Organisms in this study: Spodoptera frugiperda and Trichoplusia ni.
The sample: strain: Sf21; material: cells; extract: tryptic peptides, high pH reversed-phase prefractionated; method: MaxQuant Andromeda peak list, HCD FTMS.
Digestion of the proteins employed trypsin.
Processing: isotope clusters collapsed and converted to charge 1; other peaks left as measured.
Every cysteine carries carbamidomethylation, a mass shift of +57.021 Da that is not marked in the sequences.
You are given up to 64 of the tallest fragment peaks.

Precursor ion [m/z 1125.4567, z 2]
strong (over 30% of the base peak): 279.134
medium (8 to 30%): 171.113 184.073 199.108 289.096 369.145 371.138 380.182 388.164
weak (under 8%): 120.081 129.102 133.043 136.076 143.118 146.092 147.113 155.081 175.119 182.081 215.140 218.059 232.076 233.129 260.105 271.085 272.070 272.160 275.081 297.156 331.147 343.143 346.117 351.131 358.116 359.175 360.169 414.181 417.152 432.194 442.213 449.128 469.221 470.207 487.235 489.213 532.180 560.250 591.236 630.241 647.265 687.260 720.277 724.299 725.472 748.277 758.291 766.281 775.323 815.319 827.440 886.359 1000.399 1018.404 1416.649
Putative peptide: QCVVCGAGADSFCAGCGITPY
Posterior probability: 0.90
Cleavages seen: 9 of 20; Residues the ladder does not order: Q1-C2, G6-A7, G8-D10, S11-I18
Assigned peaks: immonium F 120.081 | immonium C(cam) 133.043 | immonium Y 136.076 | internal-GI-CO 143.118 | internal-GI 171.113 | y_1 182.081 | internal-TP 199.108 | internal-IT 215.140 | internal-CG 218.059 | internal-CA 232.076 | internal-CV 260.105 | b_2-H2O 271.085 | b_2-NH3 272.070 | internal-GIT 272.160 | internal-GCG 275.081 | y_2 279.134 | b_2 289.096 | internal-CGAG 346.117 | internal-CVV 359.175 | a_3 360.169 | b_3-NH3 371.138 | y_3 380.182 | b_3 388.164 | internal-CGIT 432.194 | internal-CAGC 449.128 | b_4-H2O 469.221 | b_4-NH3 470.207 | b_4 487.235 | b_5-NH3 630.241 | b_5 647.265 | b_6-NH3 687.260 | b_7-NH3 758.291 | b_7 775.323 | b_8-NH3 815.319 | b_9-NH3 886.359 | b_10-H2O 1000.399 | b_10 1018.404